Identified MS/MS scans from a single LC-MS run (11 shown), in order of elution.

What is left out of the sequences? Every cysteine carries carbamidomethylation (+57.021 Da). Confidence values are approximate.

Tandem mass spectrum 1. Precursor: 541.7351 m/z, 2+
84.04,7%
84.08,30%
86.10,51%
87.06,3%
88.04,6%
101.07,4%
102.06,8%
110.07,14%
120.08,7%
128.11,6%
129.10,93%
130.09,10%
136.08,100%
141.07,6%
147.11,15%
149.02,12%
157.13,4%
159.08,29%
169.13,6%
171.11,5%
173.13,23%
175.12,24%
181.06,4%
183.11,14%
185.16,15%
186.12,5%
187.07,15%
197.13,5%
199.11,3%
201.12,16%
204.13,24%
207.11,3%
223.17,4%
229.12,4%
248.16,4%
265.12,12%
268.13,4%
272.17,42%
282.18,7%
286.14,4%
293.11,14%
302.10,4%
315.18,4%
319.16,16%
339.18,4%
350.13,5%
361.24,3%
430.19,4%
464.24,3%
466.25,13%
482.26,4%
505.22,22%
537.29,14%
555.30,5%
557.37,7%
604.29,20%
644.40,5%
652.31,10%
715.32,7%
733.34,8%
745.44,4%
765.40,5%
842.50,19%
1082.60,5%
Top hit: DAYEVGEDGK [near certain]
Marked peaks: {"147.11": "y1", "204.13": "y2", "319.16": "y3", "505.22": "y5", "604.29": "y6", "733.34": "y7", "187.07": "b2", "350.13": "b3", "129.10": "y1-H2O", "130.09": "y1-NH3", "186.12": "y2-H2O", "430.19": "y4-H2O", "715.32": "y7-H2O", "88.04": "a1", "159.08": "a2", "268.13": "internal-EVG-H2O", "286.14": "internal-EVG", "302.10": "internal-GED", "84.04": "immonium E-H2O", "84.08": "immonium K-NH3", "102.06": "immonium E", "136.08": "immonium Y"}

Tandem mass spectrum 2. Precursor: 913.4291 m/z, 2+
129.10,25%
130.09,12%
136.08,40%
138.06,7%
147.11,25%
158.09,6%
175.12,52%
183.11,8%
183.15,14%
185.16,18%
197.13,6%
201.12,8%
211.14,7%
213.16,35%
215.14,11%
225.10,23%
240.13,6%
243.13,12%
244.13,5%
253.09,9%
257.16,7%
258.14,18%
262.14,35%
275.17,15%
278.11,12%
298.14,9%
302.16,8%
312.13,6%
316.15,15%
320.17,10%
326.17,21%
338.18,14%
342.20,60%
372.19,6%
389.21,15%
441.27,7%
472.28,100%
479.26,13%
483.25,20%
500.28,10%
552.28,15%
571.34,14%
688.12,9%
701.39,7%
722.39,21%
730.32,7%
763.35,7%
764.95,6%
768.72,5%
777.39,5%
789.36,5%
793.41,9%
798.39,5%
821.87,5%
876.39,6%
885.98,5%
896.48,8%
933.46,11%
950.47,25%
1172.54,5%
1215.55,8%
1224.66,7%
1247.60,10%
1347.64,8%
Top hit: ISHSSYNSPMGLYNQK [near certain]
Marked peaks: {"147.11": "y1", "275.17": "y2", "389.21": "y3", "552.28": "y4", "722.39": "y6", "950.47": "y8", "201.12": "b2", "338.18": "b3", "789.36": "b7", "876.39": "b8", "129.10": "y1-H2O", "130.09": "y1-NH3", "257.16": "y2-H2O", "258.14": "y2-NH3", "372.19": "y3-NH3", "933.46": "y8-NH3", "183.11": "b2-H2O", "320.17": "b3-H2O", "312.13": "internal-SHS", "136.08": "immonium Y"}

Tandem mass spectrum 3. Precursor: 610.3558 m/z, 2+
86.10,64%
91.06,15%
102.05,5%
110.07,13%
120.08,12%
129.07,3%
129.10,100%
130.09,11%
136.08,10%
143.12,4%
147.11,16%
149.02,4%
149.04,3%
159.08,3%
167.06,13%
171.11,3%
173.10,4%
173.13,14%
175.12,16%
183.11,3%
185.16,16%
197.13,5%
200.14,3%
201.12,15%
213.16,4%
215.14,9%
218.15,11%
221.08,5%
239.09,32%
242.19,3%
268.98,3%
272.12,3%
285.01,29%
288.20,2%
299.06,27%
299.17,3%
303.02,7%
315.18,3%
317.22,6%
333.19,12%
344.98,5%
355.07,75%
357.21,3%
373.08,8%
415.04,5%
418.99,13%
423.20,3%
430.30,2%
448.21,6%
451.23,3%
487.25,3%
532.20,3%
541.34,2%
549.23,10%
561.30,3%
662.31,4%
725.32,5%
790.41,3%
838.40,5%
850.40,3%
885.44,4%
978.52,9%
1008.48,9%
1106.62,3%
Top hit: LKDTFNALVAK [near certain]
Marked peaks: {"147.11": "y1", "218.15": "y2", "317.22": "y3", "430.30": "y4", "978.52": "y9", "1106.62": "y10", "242.19": "b2", "357.21": "b3", "790.41": "b7", "129.10": "y1-H2O", "130.09": "y1-NH3", "200.14": "y2-H2O", "201.12": "y2-NH3", "299.17": "internal-NAL", "86.10": "immonium L/I", "120.08": "immonium F"}

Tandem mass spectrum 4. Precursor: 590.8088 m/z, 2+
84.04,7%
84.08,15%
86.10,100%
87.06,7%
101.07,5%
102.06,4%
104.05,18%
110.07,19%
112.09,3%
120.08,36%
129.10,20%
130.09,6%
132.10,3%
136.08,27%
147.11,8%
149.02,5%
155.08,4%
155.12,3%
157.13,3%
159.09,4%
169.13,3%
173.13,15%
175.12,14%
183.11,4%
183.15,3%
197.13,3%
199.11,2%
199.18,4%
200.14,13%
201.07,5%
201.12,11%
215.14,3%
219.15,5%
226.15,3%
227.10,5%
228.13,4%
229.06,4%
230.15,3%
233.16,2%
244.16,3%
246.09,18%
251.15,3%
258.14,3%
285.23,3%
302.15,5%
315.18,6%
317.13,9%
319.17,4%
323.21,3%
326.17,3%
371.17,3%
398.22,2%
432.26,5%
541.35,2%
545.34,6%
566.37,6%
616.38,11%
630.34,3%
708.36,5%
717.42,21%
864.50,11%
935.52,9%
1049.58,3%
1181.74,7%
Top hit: MNAFTALLSGR [near certain]
Marked peaks: {"175.12": "y1", "319.17": "y3", "432.26": "y4", "545.34": "y5", "616.38": "y6", "717.42": "y7", "864.50": "y8", "935.52": "y9", "1049.58": "y10", "246.09": "b2", "317.13": "b3", "302.15": "y3-NH3", "229.06": "b2-NH3", "173.13": "internal-LS-CO", "183.11": "internal-LS-H2O", "201.12": "internal-LS", "258.14": "internal-LSG", "86.10": "immonium L/I", "87.06": "immonium N", "104.05": "immonium M", "112.09": "immonium R-NH3", "120.08": "immonium F"}

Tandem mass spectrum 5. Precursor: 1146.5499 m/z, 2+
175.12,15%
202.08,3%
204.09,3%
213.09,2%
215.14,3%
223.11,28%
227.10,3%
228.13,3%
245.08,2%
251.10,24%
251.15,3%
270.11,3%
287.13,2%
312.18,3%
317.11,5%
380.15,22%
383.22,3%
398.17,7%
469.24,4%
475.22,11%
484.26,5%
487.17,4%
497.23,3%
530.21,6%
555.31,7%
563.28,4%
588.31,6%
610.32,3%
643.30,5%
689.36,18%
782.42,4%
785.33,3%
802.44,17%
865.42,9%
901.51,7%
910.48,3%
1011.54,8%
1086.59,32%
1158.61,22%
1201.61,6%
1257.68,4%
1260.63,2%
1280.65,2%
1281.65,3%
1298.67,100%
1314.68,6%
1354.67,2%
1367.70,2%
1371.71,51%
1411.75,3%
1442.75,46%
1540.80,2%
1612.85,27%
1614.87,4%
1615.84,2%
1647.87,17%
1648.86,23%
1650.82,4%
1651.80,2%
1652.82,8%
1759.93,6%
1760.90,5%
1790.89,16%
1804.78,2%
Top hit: SNDSEFGLAGGVFTQNLATAHR [near certain]
Marked peaks: {"175.12": "y1", "312.18": "y2", "383.22": "y3", "484.26": "y4", "555.31": "y5", "782.42": "y7", "910.48": "y8", "1011.54": "y9", "1158.61": "y10", "1257.68": "y11", "1314.68": "y12", "1371.71": "y13", "1442.75": "y14", "1612.85": "y16", "1759.93": "y17", "202.08": "b2", "317.11": "b3", "1354.67": "y13-NH3"}

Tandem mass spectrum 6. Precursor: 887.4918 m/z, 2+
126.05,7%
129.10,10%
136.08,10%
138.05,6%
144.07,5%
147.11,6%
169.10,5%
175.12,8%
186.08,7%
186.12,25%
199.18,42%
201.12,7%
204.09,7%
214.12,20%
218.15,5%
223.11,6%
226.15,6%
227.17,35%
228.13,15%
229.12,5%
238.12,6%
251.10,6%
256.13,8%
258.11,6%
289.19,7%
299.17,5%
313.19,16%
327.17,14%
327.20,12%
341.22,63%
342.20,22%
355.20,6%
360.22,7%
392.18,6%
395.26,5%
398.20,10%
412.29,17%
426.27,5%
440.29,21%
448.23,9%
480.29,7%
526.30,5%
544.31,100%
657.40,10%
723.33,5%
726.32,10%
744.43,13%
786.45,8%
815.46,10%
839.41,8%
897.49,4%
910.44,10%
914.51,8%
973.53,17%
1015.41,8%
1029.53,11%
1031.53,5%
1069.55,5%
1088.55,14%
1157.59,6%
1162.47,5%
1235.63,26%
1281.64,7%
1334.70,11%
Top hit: LINVVFDGTASLPSAAAK [near certain]
Marked peaks: {"147.11": "y1", "218.15": "y2", "289.19": "y3", "360.22": "y4", "544.31": "y6", "657.40": "y7", "744.43": "y8", "815.46": "y9", "973.53": "y11", "1088.55": "y12", "1235.63": "y13", "1334.70": "y14", "227.17": "b2", "341.22": "b3", "440.29": "b4", "129.10": "y1-H2O", "201.12": "y2-NH3", "526.30": "y6-H2O", "199.18": "a2", "412.29": "a4", "186.12": "internal-NV-CO", "214.12": "internal-NV", "228.13": "internal-IN", "238.12": "internal-PSA-H2O", "256.13": "internal-PSA", "313.19": "internal-NVV", "327.17": "internal-PSAA", "327.20": "internal-INV", "398.20": "internal-PSAAA", "426.27": "internal-INVV"}

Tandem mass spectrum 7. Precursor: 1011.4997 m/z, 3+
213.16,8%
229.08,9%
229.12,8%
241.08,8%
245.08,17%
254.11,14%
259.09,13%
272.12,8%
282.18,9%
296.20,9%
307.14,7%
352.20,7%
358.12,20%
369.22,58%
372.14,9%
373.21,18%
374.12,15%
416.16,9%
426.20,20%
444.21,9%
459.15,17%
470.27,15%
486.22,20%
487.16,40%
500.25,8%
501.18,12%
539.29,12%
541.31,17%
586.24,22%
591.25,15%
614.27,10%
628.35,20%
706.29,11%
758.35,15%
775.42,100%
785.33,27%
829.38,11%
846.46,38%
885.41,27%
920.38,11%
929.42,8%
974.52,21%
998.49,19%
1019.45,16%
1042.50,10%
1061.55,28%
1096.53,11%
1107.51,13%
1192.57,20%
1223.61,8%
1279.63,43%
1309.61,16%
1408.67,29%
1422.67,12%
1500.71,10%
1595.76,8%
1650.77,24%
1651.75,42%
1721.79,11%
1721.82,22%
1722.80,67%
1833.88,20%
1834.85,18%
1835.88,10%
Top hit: LSLPSSVDGGWVIAGGQESMSQAPHATPPR [very likely]
Marked peaks: {"369.22": "y3", "470.27": "y4", "541.31": "y5", "775.42": "y7", "846.46": "y8", "974.52": "y9", "1061.55": "y10", "1192.57": "y11", "1279.63": "y12", "1408.67": "y13", "1650.77": "y16", "1721.79": "y17", "352.20": "y3-NH3", "296.20": "b3-H2O", "254.11": "internal-PSS-H2O", "272.12": "internal-PSS", "416.16": "internal-DGGW", "486.22": "internal-PSSVD"}

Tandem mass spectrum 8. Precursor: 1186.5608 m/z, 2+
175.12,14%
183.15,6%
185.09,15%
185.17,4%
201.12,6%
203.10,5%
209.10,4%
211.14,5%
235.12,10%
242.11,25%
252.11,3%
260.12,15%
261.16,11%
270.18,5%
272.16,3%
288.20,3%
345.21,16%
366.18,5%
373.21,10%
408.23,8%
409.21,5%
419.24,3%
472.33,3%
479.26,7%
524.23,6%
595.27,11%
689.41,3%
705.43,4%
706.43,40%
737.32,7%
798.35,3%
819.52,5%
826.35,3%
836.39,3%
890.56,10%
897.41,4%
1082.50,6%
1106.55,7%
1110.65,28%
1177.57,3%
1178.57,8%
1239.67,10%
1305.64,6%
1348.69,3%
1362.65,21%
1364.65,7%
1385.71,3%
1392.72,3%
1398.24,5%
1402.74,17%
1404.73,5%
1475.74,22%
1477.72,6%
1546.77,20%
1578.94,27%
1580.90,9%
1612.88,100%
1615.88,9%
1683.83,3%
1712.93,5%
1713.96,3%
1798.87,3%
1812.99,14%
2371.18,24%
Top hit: SDSWVNHALGGAASGLICTWNR [very likely]
Marked peaks: {"175.12": "y1", "1106.55": "y9", "1177.57": "y10", "1305.64": "y12", "1362.65": "y13", "1475.74": "y14", "1546.77": "y15", "1683.83": "y16", "826.35": "b7", "798.35": "a7"}

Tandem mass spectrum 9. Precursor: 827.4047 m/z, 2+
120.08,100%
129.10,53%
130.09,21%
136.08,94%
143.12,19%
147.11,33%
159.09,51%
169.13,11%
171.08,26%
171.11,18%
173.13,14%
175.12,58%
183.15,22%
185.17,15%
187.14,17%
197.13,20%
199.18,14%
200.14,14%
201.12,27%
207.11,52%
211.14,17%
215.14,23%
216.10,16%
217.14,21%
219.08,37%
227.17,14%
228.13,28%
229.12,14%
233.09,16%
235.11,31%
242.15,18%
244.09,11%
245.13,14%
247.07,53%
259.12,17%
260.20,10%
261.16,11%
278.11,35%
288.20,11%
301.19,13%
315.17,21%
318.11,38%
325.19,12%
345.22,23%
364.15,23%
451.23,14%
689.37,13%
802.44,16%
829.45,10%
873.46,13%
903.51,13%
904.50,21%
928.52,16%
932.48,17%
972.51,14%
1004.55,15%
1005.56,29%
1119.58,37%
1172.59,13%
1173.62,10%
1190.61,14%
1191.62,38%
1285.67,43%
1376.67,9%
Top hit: YNWADTTLQCLLR [near certain]
Marked peaks: {"175.12": "y1", "288.20": "y2", "689.37": "y5", "903.51": "y7", "1004.55": "y8", "1119.58": "y9", "1190.61": "y10", "1376.67": "y11", "278.11": "b2", "1172.59": "y10-H2O", "136.08": "immonium Y", "159.09": "immonium W"}

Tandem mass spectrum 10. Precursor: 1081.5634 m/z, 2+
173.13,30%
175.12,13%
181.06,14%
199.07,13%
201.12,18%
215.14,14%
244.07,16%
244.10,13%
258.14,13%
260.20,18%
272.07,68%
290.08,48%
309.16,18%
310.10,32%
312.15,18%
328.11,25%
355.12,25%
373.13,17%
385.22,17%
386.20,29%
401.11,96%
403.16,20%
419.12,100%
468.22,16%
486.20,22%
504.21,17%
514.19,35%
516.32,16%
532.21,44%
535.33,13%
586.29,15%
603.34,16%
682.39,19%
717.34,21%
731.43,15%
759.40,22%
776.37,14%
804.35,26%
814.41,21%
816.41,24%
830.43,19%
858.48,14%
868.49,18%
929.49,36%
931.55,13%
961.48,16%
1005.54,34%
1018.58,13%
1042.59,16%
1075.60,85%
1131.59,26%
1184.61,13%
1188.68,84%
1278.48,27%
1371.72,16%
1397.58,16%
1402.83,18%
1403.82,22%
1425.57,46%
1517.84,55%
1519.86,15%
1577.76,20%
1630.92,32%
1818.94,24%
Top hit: ECEIIDTILGSSLKDEVLK [near certain]
Marked peaks: {"260.20": "y2", "603.34": "y5", "731.43": "y6", "931.55": "y8", "1018.58": "y9", "1075.60": "y10", "1188.68": "y11", "1402.83": "y13", "1517.84": "y14", "1630.92": "y15", "290.08": "b2", "419.12": "b3", "532.21": "b4", "272.07": "b2-H2O", "401.11": "b3-H2O", "514.19": "b4-H2O", "504.21": "a4", "215.14": "internal-TI", "258.14": "internal-LGS", "403.16": "internal-CEI", "1403.82": "y13 isotope"}
Apparently also in the isolation window: SITSDYHMDNNFPPNTGFTVFVNEIQQK, 3+, precursor 1081.84. Ions: b2 201.12, y4 516.32, y6 759.40, b7 804.35, y8 1005.54, b12 1425.57, y16 1818.94

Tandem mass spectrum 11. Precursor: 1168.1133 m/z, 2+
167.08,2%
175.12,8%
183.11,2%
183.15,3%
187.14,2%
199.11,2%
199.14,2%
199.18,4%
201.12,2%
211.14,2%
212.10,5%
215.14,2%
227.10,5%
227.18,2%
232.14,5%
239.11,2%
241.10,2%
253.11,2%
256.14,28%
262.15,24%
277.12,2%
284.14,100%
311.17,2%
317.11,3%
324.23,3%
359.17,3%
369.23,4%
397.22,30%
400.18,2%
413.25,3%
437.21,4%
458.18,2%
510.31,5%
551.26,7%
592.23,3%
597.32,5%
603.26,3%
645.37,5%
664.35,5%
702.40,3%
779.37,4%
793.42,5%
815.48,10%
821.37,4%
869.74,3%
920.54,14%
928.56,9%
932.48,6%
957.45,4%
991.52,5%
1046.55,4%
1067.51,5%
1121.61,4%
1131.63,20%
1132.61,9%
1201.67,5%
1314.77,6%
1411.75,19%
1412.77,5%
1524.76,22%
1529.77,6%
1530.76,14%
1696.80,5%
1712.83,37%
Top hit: LIPWIPESYDSNPILSSYLK [very likely]
Marked peaks: {"597.32": "y5", "920.54": "y8", "1121.61": "y10", "1712.83": "y15", "227.18": "b2", "324.23": "b3", "510.31": "b4", "199.18": "a2"}

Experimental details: Material from Schistosoma mansoni was analysed. Experimental condition: material: male head; time: adult, 45 days after mouse infection; sex: male. Proteolysis was carried out with trypsin.